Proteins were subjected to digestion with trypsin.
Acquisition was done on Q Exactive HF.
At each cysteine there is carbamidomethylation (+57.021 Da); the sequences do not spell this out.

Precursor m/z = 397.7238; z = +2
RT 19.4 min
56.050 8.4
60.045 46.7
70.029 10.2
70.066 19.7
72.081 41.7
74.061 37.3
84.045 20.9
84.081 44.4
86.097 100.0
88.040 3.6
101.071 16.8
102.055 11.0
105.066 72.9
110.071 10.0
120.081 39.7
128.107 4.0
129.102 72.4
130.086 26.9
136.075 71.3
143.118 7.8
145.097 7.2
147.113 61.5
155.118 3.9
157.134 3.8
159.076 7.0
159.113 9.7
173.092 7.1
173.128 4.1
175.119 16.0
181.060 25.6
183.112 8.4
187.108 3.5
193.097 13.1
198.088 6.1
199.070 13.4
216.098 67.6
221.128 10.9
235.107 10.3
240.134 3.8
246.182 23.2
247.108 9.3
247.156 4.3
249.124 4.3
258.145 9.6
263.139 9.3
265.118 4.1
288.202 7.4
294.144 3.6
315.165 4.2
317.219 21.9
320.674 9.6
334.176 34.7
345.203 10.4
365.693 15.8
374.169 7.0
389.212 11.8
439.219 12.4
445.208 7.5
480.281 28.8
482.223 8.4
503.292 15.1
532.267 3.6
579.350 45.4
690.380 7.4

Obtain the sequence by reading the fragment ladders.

With m/z 397.7238 and charge 2+, the precursor has a neutral mass of 793.433 Da.

From a start of water plus a proton (19.018), the y ions read from the C-terminal end:
y1 147.113: +128.095 = K
y2 246.182: +99.069 = V
y3 317.219: +71.037 = A
y4 480.281: +163.062 = Y
y5 579.350: +99.069 = V
From the last y ion up to MH+: 215.09 = a mass that would fit N + T, or Q + S

b-ion ladder, read starting at the N-terminus, from a single proton (1.007):
b2 216.098: +215.091 = a mass that would fit N + T, or Q + S
b3 315.165: +99.067 = V

These steps get as far as {215.091}VYAVK, leaving the gaps open.

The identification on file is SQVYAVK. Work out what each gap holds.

SQ weighs 215.091, for the gap of 215.091.
Whole peptide: calculated 793.433 Da, measured 793.433.

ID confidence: firm
Peaks accounted for:
60.05 → a1
72.08 → imm. V
84.05 → imm. Q-NH3
84.08 → imm. K-NH3
101.07 → imm. Q
129.10 → y1-H2O
130.09 → y1-NH3
136.08 → imm. Y
147.11 → y1
198.09 → b2-H2O
199.07 → b2-NH3
216.10 → b2
246.18 → y2
315.17 → b3
317.22 → y3
334.18 → int(VYA)
389.21 → p-NH3^2
480.28 → y4
579.35 → y5
690.38 → y6-NH3